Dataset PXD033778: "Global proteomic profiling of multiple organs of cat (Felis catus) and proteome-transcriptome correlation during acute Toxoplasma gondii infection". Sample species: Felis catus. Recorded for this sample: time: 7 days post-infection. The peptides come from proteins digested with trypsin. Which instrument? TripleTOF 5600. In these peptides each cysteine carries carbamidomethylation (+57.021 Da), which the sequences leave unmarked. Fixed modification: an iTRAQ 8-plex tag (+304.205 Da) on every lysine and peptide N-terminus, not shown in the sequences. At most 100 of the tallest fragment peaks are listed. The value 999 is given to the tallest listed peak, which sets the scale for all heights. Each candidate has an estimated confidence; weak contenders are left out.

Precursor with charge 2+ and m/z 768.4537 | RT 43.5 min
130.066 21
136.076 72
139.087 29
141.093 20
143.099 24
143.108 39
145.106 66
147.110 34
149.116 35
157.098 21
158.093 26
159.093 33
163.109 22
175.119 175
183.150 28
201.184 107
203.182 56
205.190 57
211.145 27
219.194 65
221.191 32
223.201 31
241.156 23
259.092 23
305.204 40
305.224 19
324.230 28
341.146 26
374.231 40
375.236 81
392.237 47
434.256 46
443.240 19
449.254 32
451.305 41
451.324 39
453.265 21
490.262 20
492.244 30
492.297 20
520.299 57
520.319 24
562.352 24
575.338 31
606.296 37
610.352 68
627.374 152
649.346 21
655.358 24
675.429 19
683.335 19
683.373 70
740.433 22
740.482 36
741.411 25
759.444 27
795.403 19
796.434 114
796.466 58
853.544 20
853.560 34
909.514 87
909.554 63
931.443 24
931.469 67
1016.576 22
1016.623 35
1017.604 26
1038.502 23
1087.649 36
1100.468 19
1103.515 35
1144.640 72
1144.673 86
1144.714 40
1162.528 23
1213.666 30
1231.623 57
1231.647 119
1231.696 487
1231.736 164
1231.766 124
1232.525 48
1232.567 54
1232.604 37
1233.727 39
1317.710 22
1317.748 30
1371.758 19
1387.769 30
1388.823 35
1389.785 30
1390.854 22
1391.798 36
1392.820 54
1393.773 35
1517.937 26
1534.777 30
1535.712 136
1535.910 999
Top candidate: SGAYLIPLLER [very high]
Modifications: only the fixed ones
Formula: C64[13C]7H118N17[15N]O19
Share of listed intensity explained: 33%
Bond coverage: 7 of 10
Order taken from the database: P7-E10
Peak identities:
mz,ion
136.076,Y immonium
158.093,y1-NH3
175.119,y1
392.237,b1
520.299,b3
610.352,y5-NH3
627.374,y5
683.373,b4
759.444,precursor-H2O++
796.466,b5
853.544,y7
1016.623,y8
1087.649,y9
1144.673,y10
1535.910,precursor
Apparently also in the isolation window: EGDFFFDSLR/2 at m/z 768.88, with y3 375.236, y4 490.262, y7 931.469, y9 1103.515, b7 1162.528